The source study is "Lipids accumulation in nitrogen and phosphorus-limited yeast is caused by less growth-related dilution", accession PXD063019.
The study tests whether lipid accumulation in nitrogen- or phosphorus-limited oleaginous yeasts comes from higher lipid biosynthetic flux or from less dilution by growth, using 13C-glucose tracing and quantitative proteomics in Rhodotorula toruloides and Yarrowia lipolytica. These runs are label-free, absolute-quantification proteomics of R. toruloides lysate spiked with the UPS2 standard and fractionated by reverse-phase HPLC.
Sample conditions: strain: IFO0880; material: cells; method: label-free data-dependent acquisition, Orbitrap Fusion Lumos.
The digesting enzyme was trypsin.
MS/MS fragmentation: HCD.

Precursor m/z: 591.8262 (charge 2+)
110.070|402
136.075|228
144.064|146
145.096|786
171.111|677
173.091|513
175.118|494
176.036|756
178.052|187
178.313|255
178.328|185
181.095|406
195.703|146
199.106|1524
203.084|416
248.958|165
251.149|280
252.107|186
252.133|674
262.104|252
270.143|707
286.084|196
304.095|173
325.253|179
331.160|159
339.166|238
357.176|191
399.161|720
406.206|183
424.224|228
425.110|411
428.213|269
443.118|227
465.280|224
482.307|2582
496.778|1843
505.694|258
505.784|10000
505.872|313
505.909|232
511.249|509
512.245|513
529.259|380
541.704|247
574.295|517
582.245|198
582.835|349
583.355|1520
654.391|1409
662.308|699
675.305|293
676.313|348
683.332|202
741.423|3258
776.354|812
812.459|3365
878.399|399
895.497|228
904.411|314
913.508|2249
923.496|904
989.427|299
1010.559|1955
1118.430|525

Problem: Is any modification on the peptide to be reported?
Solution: No, none to report.

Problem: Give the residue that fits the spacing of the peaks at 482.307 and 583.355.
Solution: That is a gap of 101.048, so it matches threonine (T) (residue mass 101.048).

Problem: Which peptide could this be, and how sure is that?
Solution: TAPTASATPPIR (0.99)

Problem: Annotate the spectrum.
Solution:
175.118,y1
482.307,y4
583.355,y5
654.391,y6
741.423,y7
812.459,y8
913.508,y9
1010.559,y10
505.784,y10^2+
173.091,b2
270.143,b3
529.259,b6
465.280,y4-NH3
895.497,y9-H2O
496.778,y10-H2O^2+
252.133,b3-H2O
511.249,b6-H2O
683.332,b8-H2O
145.096,a2
171.111,internal PT-CO
181.095,internal PT-H2O
199.106,internal PT
331.160,internal TASA
357.176,internal PTAS
428.213,internal PTASA

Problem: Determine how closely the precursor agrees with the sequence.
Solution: Theory gives m/z 591.8275; the error is then -2.2 ppm.

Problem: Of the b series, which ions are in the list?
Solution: b2, b3 and b6.